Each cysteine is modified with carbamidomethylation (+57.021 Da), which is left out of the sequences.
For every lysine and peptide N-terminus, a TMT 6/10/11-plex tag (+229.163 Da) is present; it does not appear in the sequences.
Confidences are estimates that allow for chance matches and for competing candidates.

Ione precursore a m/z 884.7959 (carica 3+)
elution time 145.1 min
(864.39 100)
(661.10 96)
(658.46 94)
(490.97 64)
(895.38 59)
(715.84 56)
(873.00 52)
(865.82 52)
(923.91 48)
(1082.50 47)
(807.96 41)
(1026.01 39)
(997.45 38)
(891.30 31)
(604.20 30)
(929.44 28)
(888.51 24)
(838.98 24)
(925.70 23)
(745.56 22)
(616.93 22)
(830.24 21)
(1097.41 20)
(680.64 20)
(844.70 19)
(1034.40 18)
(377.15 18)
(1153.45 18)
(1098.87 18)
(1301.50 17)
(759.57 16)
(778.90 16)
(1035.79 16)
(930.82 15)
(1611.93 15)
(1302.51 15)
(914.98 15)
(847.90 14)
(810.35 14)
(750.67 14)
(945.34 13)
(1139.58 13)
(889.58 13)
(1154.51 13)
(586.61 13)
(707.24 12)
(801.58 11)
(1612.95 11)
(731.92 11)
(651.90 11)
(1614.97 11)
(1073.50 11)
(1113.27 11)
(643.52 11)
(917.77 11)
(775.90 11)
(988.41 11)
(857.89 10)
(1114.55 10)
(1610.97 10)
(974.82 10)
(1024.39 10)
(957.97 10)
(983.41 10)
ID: GIGMGNIGPAGMGM(ox)EGIGFGINK (40%) / GIGMGNIGPAGM(ox)GMEGIGFGINK (35%) / GIGM(ox)GNIGPAGMGMEGIGFGINK (15%)
Source protein: Heterogeneous nuclear ribonucleoprotein M (HNRNPM, P52272) | Position in protein: 323-345 | Species: Homo sapiens
Fragment annotation (top candidate):
- y(6), 864.39
- b(17)²⁺, 895.38
- b(18)²⁺, 923.91
- b(21)²⁺, 1082.50
- b(19)²⁺, 997.45
- y(16)²⁺, 891.30
- b(8), 929.44
- b(14)²⁺, 745.56
- b(10), 1097.41
- y(8), 1034.40
- y(20)²⁺, 1098.87
- b(15)²⁺, 810.35
- b(12)²⁺, 643.52

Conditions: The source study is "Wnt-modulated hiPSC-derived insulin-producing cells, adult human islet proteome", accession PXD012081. Origin (species): Homo sapiens. The digesting enzyme was trypsin. The instrument was Orbitrap Fusion, and the fragmentation method was CID. Fragment masses are of low resolution, good to about 0.5 m/z.